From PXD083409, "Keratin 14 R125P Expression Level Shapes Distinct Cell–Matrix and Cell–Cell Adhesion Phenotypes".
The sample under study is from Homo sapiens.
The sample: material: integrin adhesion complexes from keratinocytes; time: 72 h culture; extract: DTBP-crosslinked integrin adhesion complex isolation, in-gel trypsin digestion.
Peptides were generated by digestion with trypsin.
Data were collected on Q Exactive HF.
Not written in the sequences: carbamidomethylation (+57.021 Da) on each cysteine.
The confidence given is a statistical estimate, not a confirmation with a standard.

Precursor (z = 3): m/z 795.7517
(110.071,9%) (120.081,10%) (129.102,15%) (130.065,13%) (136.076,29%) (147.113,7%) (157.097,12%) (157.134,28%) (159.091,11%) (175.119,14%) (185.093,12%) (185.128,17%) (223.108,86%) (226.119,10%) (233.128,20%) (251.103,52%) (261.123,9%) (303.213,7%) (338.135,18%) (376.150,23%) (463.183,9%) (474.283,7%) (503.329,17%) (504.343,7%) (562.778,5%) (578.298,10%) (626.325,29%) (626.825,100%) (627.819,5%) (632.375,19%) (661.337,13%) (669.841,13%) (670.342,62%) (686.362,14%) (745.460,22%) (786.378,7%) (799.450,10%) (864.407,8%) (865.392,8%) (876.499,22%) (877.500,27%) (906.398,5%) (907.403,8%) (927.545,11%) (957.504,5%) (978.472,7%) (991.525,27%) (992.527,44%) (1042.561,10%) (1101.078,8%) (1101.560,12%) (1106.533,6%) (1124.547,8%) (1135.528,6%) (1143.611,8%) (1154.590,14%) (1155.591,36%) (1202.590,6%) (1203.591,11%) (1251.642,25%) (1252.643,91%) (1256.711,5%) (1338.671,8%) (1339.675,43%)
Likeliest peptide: ALTDADNSVNKLTN(+0.98)KLPDLWR
Confidence in the match: 0.90
Modified residues: deamidation on N14
Calculated mass: 2384.2336 Da
Error: -0.1 ppm
Share of listed intensity explained: 12%
Cleavages seen: 10 of 20
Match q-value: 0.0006
Species: Homo sapiens
Measured neutral mass: 2384.233 Da
Stretches of unproven order: A1-L2, T3-A5, D6-K11, P17-D18, L19-W20
Fragment annotation: 157.13 -> a(2); 185.13 -> b(2); 175.12 -> y(1); 686.36 -> y(5); 159.09 -> immonium W; 927.55 -> y(7); 1042.56 -> y(8); 799.45 -> y(6); 1143.61 -> y(9); 1101.08 -> y(19)²⁺; 474.28 -> y(3); 957.50 -> y(16)²⁺; 1256.71 -> y(10)